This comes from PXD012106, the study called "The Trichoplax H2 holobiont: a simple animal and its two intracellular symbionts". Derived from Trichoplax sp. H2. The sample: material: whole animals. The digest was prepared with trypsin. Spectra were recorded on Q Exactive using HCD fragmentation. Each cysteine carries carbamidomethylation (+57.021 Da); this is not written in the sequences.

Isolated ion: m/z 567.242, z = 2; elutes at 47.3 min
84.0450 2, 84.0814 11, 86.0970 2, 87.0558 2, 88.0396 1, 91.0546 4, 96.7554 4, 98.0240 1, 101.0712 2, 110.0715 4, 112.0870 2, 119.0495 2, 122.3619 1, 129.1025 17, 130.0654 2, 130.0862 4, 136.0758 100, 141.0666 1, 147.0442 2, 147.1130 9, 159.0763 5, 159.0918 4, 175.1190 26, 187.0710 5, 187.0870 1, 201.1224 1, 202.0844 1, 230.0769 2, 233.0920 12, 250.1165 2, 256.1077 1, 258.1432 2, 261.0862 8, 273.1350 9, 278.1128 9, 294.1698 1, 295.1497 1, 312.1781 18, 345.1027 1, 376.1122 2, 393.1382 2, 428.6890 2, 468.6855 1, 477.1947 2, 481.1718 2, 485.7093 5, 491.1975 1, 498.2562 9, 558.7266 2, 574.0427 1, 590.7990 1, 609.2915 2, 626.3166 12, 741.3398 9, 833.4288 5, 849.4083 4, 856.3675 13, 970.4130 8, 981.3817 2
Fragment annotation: y_1+ +R = 175.1190; y_2+ +H = 312.1781; y_3+ +W = 498.2562; y_4+ +Q = 626.3166; y_5+ +D = 741.3398; y_6+ +D = 856.3675; y_6++ = 428.6890; y_7+ +N = 970.4130; y_7++ = 485.7093; b_2+ +YN = 278.1128; b_3+ +D = 393.1382; y_2-NH3+ = 295.1497; y_4-NH3+ = 609.2915; y_7-NH3++ = 477.1947; b_2-NH3+ = 261.0862; b_3-NH3+ = 376.1122; a_2+ = 250.1165; precursor-NH3++ = 558.7266; internal-ND = 230.0769; internal-NDD = 345.1027; imm(Q-NH3) = 84.0450; imm(N) = 87.0558; imm(D) = 88.0396; imm(Q) = 101.0712; imm(H) = 110.0715; imm(R-NH3) = 112.0870; imm(Y) = 136.0758; imm(W) = 159.0918
Peptide: YNDDQWHR, 0.99
Modifications: none
Molecular formula: C49H64N16O16
Monoisotopic mass: 1132.4686 Da
Intensity explained: 69%
Bond coverage: 7 of 7
Neutral mass: 1132.469 Da
Order taken from the database: none